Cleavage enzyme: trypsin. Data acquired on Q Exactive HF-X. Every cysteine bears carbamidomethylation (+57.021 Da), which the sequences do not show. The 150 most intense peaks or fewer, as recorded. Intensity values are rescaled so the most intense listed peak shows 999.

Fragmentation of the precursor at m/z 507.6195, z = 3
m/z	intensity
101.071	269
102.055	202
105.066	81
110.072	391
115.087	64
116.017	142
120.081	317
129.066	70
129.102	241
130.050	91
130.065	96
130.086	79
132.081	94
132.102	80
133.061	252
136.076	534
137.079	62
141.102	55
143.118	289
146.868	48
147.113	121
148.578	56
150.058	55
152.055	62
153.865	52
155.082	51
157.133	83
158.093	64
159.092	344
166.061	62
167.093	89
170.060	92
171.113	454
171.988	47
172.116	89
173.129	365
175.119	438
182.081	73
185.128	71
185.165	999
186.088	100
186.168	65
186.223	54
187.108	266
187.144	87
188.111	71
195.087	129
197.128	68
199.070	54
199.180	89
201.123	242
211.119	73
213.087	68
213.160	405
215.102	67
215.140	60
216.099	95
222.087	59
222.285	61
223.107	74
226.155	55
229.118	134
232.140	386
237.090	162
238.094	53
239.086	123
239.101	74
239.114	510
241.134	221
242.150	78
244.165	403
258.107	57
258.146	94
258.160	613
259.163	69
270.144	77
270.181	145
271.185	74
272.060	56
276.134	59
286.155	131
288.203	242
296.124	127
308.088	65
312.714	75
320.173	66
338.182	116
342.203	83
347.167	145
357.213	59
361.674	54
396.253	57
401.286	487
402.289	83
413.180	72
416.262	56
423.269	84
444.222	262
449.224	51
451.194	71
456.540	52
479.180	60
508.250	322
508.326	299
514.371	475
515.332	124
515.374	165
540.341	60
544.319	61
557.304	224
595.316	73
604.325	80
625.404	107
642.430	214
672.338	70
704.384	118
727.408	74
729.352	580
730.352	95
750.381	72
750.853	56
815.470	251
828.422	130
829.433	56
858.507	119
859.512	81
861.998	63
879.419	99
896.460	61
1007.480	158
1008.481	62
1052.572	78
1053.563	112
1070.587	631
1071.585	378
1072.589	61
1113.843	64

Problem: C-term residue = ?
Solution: Arginine, R.

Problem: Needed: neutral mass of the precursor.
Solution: 1519.837 Da, calculated as (m/z − 1.00728) × 3.

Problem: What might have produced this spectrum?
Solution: LVTHPDSEQLLLR (99%)

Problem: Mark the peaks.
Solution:
mz,ion
185.165,a2
1070.587,y9
401.286,y3
514.371,y4
175.119,y1
213.160,b2
110.072,Imm-H
1071.585,y9 13C
101.071,Imm-Q
288.203,y2
642.430,y5
102.055,Imm-E
515.374,y4 13C
1007.480,b9
858.507,y7
704.384,y12++
338.182,int. VTH
1053.563,y9-NH3
625.404,y5-NH3
879.419,b8
402.289,y3 13C
859.512,y7 13C
604.325,y10++
1052.572,y9-H2O
595.316,y10-H2O++
750.381,b7
451.194,int. THPD
320.173,int. VTH-H2O
186.168,a2 13C
158.093,y1-NH3
1008.481,b9 13C
1072.589,y9 13C2

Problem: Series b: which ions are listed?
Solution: b2, b7, b8 and b9.